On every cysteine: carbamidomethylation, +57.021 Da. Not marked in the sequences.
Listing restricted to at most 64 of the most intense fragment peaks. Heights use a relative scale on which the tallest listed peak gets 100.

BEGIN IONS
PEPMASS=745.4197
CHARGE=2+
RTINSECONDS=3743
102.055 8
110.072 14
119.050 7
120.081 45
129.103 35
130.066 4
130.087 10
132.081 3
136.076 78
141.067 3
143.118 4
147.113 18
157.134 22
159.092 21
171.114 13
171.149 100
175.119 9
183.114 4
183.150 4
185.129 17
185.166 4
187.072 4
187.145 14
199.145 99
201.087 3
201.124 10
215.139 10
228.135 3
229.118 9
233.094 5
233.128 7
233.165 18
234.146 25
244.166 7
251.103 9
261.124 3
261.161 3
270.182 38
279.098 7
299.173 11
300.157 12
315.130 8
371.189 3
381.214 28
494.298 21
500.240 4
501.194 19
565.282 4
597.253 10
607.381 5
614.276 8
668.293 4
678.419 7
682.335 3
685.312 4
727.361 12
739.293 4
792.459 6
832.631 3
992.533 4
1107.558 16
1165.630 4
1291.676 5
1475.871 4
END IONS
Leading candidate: VVALDAENALLFSK [high, 99%]
Mods: none | Bonds covered: 11 of 13 | Precursor neutral mass: 1488.825 Da
Annotated peaks:
  102.055 immonium E
  120.081 immonium F
  129.103 y1-H2O
  130.087 y1-NH3
  143.118 VA-CO internal
  147.113 y1
  157.134 AL-CO internal
  171.114 VA internal
  171.149 a2
  185.129 AL internal
  187.072 DA internal
  199.145 b2
  201.087 AE internal
  201.124 LD-CO internal
  229.118 LD internal
  233.165 LF-CO internal
  234.146 y2
  261.161 LF internal
  270.182 b3
  299.173 NAL internal
  300.157 ALD internal
  315.130 AEN internal
  381.214 y3
  494.298 y4
  607.381 y5
  678.419 y6
  792.459 y7
  992.533 y9
  1107.558 y10
  1291.676 y12

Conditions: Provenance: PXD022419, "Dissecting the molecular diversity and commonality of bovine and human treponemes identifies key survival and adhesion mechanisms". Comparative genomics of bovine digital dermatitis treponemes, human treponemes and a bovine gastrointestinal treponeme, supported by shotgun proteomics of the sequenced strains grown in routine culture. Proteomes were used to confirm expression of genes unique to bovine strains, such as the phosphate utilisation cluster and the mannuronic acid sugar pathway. Sample details: material: cell pellet. Proteins were proteolysed with trypsin. Tandem mass spectra were obtained on Q Exactive.